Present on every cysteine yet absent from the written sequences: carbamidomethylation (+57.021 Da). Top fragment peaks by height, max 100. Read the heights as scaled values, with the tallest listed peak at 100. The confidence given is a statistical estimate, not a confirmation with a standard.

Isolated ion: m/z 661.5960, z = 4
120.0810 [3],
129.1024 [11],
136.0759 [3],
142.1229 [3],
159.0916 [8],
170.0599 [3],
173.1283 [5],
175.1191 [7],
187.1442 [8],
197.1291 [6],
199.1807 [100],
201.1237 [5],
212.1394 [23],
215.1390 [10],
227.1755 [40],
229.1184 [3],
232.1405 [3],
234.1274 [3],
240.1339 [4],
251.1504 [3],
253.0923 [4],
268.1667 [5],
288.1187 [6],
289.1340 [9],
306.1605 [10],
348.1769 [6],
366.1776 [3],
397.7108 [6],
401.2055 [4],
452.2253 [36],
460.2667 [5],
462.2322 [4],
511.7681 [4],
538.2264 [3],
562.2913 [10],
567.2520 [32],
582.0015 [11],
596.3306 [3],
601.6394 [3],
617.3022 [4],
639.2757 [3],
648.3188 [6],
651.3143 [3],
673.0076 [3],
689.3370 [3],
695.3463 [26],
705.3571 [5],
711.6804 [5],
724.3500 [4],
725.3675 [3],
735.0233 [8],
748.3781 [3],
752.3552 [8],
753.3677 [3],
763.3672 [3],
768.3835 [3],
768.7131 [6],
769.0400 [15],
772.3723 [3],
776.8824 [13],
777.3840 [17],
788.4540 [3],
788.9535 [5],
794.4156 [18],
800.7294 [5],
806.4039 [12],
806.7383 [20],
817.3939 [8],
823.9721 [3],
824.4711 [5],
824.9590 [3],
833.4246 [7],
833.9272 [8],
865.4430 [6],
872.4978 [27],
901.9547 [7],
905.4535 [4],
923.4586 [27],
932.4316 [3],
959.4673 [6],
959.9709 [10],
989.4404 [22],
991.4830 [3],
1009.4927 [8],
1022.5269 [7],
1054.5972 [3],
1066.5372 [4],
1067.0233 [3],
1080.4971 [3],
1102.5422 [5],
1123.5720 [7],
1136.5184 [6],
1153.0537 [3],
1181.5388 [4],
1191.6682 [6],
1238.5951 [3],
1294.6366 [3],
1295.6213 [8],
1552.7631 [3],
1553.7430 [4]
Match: LILTADVDHLGSIGDTVEVKDGYGR
Conf.: 99%
Formula: C115H187N31O40
Precursor mass error: -0.1 ppm
Explained intensity: 66%
Backbone bonds with an ion: 20 of 24
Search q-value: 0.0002
From protein: Large ribosomal subunit protein bL9 (rplI, P9WH79)
Residues the ladder does not order: A5-D6, S12-I13, G22-Y23
Marked peaks: 175.1191 y1, 232.1405 y2, 452.2253 y4, 567.2520 y5, 695.3463 y6, 348.1769 y6^2, 794.4156 y7, 397.7108 y7^2, 923.4586 y8, 462.2322 y8^2, 1022.5269 y9, 511.7681 y9^2, 1123.5720 y10, 562.2913 y10^2, 1238.5951 y11, 1295.6213 y12, 648.3188 y12^2, 748.3781 y14^2, 1552.7631 y15, 776.8824 y15^2, 833.4246 y16^2, 901.9547 y17^2, 601.6394 y17^3, 959.4673 y18^2, 673.0076 y19^3, 735.0233 y21^3, 768.7131 y22^3, 806.4039 y23^3, 227.1755 b2, 777.3840 y7-NH3, 905.4535 y8-H2O, 199.1807 a2, 173.1283 internal SI-CO, 187.1442 internal LT-CO, 197.1291 internal LT-H2O, 201.1237 internal SI, 215.1390 internal LT, 229.1184 internal VE, 251.1504 internal HL, 253.0923 internal DH, 288.1187 internal TAD, 366.1776 internal DHL, 401.2055 internal LTAD, 136.0759 immonium Y, 769.0400 y22^3+i, 806.7383 y23^3+i, 833.9272 y16^2+i, 959.9709 y18^2+i, 1553.7430 y15+i

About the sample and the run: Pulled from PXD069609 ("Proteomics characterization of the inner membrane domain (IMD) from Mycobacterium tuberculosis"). The biological source of the sample is Mycobacterium tuberculosis TBR27. Experimental condition: material: inner membrane domain fraction; medium: Middlebrook 7H9 with OADC. Digestion of the proteins employed trypsin. Spectra were acquired on Q Exactive.